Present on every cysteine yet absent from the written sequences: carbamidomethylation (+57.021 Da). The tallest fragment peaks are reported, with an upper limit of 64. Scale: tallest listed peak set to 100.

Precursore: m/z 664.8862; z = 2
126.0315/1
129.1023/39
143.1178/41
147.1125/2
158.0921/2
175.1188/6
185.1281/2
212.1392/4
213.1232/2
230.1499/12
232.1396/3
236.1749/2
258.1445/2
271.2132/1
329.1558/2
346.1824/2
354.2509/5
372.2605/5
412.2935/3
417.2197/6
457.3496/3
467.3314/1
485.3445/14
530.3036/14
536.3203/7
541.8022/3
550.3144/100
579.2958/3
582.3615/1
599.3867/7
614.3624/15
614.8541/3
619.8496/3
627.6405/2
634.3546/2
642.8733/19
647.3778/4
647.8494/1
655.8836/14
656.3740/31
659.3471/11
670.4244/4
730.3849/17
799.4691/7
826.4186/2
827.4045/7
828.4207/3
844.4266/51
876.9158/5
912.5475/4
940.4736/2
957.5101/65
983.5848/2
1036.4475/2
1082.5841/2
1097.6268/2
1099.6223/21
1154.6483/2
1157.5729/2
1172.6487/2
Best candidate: TKK[+14.0157]LNAEIANGR (confidence 0.45); or TKK[+14.0157]LNAELANGR (confidence 0.45)
Matched peaks, taking the likeliest candidate: 158.0921 [y1-NH3], 175.1188 [y1], 185.1281 [int. IA], 212.1392 [b2-H2O], 213.1232 [b2-NH3], 230.1499 [b2], 232.1396 [y2], 271.2132 [int. KK[+14.0157]], 329.1558 [y3-NH3], 346.1824 [y3], 354.2509 [b3-H2O], 372.2605 [b3], 417.2197 [y4], 457.3496 [a4], 467.3314 [b4-H2O], 485.3445 [b4], 530.3036 [y5], 541.8022 [y10-NH3++], 550.3144 [y10++], 582.3615 [b5-NH3], 599.3867 [b5], 614.3624 [y11++], 655.8836 [p-H2O++], 656.3740 [p-NH3++], 659.3471 [y6], 670.4244 [b6], 730.3849 [y7], 799.4691 [b7], 826.4186 [y8-H2O], 827.4045 [y8-NH3], 844.4266 [y8], 912.5475 [b8], 957.5101 [y9], 983.5848 [b9], 1097.6268 [b10], 1099.6223 [y10], 1154.6483 [b11]

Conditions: The enzyme used for digestion was trypsin. Precursor fragmentation: HCD.